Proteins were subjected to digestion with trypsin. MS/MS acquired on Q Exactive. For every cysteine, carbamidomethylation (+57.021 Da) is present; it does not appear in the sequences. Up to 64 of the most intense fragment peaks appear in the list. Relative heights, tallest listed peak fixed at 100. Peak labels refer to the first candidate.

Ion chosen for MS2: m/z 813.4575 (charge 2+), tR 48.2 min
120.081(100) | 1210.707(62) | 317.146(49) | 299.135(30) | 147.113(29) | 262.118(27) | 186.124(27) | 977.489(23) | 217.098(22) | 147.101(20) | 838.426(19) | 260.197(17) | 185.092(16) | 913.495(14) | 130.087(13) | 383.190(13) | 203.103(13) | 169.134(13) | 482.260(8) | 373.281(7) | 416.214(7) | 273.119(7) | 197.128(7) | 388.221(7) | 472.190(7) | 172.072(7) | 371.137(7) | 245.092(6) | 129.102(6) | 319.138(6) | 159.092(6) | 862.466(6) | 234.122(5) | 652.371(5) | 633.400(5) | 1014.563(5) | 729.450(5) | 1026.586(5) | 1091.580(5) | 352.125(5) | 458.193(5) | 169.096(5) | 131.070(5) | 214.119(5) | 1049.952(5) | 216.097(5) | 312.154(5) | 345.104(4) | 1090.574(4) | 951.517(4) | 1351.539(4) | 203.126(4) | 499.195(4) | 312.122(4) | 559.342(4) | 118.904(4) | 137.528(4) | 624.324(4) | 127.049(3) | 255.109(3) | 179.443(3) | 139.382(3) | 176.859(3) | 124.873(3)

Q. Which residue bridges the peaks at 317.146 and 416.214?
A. gap=99.068; residue=valine (V); residue mass=99.068

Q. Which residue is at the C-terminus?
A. Lysine, K.

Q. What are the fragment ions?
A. 147.113 y1 +K | 260.197 y2 +I | 373.281 y3 +I | 559.342 y5 +AD | 729.450 y7 +VA | 1210.707 y12 | 203.103 b2 +TT | 317.146 b3 +N | 416.214 b4 +V | 129.102 y1-H2O | 130.087 y1-NH3 | 185.092 b2-H2O | 299.135 b3-H2O | 388.221 a4 | 312.154 internal PVD | 383.190 internal PVDA | 482.260 internal PVDAV

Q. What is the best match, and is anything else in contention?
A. TTNVPVDAVVAADIIK (prob. 99%)

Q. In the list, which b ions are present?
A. b2, b3 and b4.

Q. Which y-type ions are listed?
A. y1, y2, y3, y5, y7 and y12.

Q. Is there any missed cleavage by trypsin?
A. Missed sites: 0.

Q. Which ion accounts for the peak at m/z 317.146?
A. The peak at m/z 317.146 is b3: the first 3 residues (TTN), charge 1+.